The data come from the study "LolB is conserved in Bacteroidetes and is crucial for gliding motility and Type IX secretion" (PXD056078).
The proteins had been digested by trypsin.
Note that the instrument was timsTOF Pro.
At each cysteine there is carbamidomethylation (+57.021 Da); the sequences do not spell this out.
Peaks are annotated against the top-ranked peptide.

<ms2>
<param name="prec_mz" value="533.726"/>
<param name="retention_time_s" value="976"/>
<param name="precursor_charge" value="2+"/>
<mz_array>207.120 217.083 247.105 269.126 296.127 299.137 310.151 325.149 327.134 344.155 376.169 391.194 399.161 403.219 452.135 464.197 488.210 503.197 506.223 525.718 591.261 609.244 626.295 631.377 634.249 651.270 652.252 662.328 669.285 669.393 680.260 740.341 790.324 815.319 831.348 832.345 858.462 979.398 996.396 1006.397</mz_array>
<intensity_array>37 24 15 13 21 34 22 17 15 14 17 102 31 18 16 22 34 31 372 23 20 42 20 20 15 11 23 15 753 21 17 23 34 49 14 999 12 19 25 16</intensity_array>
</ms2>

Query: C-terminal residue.
R = arginine.

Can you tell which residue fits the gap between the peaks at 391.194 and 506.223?
The residue mass of aspartate (D) is 115.027, which matches the gap of 115.029.

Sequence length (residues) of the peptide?
Number of residues: 8.

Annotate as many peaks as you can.
391.194 -> y3 +SER, 506.223 -> y4 +D, 669.285 -> y5 +Y, 832.345 -> y6 +Y, 488.210 -> y4-H2O, 651.270 -> y5-H2O, 652.252 -> y5-NH3, 815.319 -> y6-NH3, 217.083 -> int. SE, 299.137 -> int. YY-CO, 327.134 -> int. YY

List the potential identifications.
AYYYDSER, firm

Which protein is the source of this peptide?
Outer membrane cobalamin receptor protein (SAMN05444388_10111, A0A1M5FM86), residues 272 to 279; number of other genes with the same peptide: 1.

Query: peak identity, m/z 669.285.
That's y5 at m/z 669.285, in other words the last 5 residues (YDSER), charge 1+.

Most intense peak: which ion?
Assignment for m/z 832.345: y6, i.e. the last 6 residues (YYDSER), charge 1+.